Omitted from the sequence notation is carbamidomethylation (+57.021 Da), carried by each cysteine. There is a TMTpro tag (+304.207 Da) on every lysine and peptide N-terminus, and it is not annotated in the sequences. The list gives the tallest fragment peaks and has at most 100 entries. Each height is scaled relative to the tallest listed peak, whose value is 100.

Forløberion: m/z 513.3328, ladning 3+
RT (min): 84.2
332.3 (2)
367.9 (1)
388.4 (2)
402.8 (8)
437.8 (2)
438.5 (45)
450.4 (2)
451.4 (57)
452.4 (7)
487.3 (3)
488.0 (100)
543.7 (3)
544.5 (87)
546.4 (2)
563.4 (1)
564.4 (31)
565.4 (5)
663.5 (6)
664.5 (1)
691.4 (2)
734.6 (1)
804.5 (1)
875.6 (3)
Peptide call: SAEVLAVLK
ID confidence: high, 99%
Modified residues: only the fixed ones; Monoisotopic mass: 1536.9736 Da; Bond coverage: 5 of 8; Order not shown by the fragments: S1-V4
Peaks accounted for: b(5)++ at 402.8, b(6)++ at 438.5, y(1)+ at 451.4, y(1)+ iso1 at 452.4, b(7)++ at 488.0, b(8)++ at 544.5, y(2)+ at 564.4, y(2)+ iso1 at 565.4, y(3)+ at 663.5, y(3)+ iso1 at 664.5, b(4)+ at 691.4, y(4)+ at 734.6, b(5)+ at 804.5, b(6)+ at 875.6

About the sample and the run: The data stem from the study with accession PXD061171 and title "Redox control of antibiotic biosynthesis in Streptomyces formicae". The sample material stems from Streptomyces formicae. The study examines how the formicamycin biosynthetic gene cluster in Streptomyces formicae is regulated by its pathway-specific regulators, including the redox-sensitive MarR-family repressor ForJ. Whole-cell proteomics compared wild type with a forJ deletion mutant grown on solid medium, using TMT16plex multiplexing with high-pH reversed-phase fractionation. The sample: material: whole-cell biomass; medium: SFM agar; time: 5 days growth. Digestion of the proteins employed trypsin. The fragmentation method was CID, and the measurements were made on Orbitrap Eclipse. Fragments were measured at unit resolution, so match them within 0.5 m/z.